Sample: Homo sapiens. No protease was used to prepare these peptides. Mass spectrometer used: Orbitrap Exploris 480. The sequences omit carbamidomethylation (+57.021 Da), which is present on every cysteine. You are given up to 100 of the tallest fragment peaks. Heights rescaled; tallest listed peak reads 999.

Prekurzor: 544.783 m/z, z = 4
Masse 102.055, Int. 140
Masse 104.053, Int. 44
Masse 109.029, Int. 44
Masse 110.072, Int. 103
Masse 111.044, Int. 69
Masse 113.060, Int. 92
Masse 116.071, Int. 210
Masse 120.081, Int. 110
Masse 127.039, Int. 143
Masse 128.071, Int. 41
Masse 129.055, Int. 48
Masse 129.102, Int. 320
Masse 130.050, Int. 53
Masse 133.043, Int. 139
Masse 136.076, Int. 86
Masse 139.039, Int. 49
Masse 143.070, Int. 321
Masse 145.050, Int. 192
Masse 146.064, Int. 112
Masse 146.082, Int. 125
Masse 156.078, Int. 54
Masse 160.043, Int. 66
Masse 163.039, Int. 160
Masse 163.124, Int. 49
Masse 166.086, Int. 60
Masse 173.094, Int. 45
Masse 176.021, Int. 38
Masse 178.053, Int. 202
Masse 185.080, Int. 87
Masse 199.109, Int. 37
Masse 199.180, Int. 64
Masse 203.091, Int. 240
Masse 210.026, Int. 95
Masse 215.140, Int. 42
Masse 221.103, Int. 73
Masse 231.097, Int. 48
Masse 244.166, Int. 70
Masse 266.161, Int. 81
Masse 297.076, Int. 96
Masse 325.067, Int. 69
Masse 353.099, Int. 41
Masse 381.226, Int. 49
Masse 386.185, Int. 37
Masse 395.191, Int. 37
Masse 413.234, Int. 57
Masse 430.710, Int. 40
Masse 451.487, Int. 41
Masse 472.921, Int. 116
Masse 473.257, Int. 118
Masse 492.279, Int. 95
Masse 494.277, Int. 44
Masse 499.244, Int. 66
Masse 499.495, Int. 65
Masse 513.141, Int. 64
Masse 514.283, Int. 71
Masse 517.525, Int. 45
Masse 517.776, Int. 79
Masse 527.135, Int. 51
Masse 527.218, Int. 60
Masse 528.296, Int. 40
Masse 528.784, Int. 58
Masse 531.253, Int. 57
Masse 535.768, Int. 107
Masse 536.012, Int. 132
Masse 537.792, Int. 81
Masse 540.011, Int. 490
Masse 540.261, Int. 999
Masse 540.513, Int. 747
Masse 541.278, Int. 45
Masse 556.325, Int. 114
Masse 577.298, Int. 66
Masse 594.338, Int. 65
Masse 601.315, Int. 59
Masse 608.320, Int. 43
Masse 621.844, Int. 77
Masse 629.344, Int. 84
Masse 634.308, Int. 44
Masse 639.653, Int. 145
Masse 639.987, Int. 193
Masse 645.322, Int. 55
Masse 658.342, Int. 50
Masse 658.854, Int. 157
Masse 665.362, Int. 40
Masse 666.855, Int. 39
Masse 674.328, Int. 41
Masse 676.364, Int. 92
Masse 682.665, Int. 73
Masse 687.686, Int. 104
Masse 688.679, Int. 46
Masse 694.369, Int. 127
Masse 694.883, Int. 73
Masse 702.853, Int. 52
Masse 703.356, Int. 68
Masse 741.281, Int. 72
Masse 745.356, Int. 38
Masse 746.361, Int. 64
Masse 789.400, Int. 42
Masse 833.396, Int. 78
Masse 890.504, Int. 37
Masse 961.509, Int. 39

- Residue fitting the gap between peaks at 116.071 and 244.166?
  Spacing 128.095 -> lysine (K), residue mass 128.095.

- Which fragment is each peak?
  116.071 -> y1 +P | 244.166 -> y2 +K | 381.226 -> y3 +H | 528.296 -> y4 +F | 629.344 -> y5 +T | 395.191 -> y6++ +C | 430.710 -> y7++ +A | 608.320 -> y10++ +LLE | 645.322 -> b5 | 746.361 -> b6 +T | 833.396 -> b7 +S | 537.792 -> b9++ +KL | 594.338 -> b10++ +L | 658.854 -> b11++ +E | 694.369 -> b12++ +A | 687.686 -> b17+++ | 386.185 -> y6-H2O++ | 528.784 -> b9-H2O++ | 413.234 -> int FHK | 514.283 -> int TFHK | 102.055 -> Imm-E | 110.072 -> Imm-H | 120.081 -> Imm-F | 133.043 -> Imm-C(cam)

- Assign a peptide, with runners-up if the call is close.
    LRQCSTSKLLEACTFHKP - 0.99